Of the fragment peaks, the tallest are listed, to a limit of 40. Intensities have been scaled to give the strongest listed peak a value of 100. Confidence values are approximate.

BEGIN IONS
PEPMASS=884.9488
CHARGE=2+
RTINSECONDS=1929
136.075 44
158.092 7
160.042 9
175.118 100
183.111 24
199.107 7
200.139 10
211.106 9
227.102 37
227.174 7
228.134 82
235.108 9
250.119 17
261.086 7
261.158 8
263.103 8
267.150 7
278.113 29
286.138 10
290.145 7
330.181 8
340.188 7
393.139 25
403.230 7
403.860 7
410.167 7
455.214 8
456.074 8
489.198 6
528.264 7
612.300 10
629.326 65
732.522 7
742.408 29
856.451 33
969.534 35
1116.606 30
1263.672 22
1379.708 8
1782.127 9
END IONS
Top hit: INYDFFLNLPEIDR - 0.99
Calculated monoisotopic mass: 1767.8832 Da
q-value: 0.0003
Observed mass: 1767.883 Da
Order not fixed by the main ion series: I1-N2, Y3-D4, P10-E11
Identified fragments:
175.118,y1
228.134,b2
629.326,y5
136.075,Y immonium
227.102,internal PE
969.534,y8
856.451,y7
1116.606,y9
742.408,y6
278.113,internal NY
393.139,internal NYD
1263.672,y10
250.119,internal NY-CO
612.300,y5-NH3
200.139,a2
211.106,b2-NH3
235.108,internal DF-CO
455.214,internal PEID
263.103,internal DF
261.158,internal FL
158.092,y1-NH3
410.167,internal DFF
199.107,internal PE-CO
403.230,y3
290.145,y2
340.188,internal LPE
489.198,b4-NH3

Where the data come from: Cleavage enzyme: trypsin. The fragments were produced by HCD.